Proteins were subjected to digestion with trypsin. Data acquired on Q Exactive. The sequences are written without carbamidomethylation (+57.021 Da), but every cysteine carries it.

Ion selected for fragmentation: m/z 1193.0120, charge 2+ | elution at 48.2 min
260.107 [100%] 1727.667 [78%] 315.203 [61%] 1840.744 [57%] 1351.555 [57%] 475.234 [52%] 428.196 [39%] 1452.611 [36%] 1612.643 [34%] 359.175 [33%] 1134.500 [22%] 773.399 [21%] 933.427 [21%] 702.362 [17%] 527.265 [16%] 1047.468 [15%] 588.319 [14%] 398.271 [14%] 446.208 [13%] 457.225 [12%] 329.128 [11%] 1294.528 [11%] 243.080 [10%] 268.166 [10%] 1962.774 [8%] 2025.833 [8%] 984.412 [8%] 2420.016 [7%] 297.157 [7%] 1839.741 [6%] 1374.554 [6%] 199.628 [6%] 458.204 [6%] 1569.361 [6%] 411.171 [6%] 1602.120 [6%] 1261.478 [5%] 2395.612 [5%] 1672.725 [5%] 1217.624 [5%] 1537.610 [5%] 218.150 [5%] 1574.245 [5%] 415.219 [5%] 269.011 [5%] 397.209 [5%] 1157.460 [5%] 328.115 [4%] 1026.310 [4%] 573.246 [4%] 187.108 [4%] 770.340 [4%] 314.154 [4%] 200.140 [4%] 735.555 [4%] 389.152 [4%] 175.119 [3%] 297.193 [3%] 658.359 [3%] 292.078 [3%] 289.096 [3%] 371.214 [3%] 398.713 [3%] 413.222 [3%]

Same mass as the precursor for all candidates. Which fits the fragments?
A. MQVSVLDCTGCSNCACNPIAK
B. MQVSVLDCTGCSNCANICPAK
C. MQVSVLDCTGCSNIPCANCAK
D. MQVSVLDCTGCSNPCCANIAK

Select B (MQVSVLDCTGCSNCANICPAK).

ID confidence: 0.99
Peaks accounted for:
| m/z | ion |
|---|---|
| 218.150 | y2+ |
| 315.203 | y3+ |
| 475.234 | y4+ |
| 588.319 | y5+ |
| 702.362 | y6+ |
| 1047.468 | y9+ |
| 1134.500 | y10+ |
| 1294.528 | y11+ |
| 1351.555 | y12+ |
| 1727.667 | y15+ |
| 1840.744 | y16+ |
| 260.107 | b2+ |
| 359.175 | b3+ |
| 446.208 | b4+ |
| 658.359 | b6+ |
| 933.427 | b8+ |
| 1452.611 | b13+ |
| 1612.643 | b14+ |
| 200.140 | y2-H2O+ |
| 297.193 | y3-H2O+ |
| 457.225 | y4-H2O+ |
| 458.204 | y4-NH3+ |
| 243.080 | b2-NH3+ |
| 428.196 | b4-H2O+ |
| 527.265 | b5-H2O+ |
| 187.108 | internal-VS |
| 329.128 | internal-CPA |
| 389.152 | internal-LDC |
| 415.219 | internal-SVLD |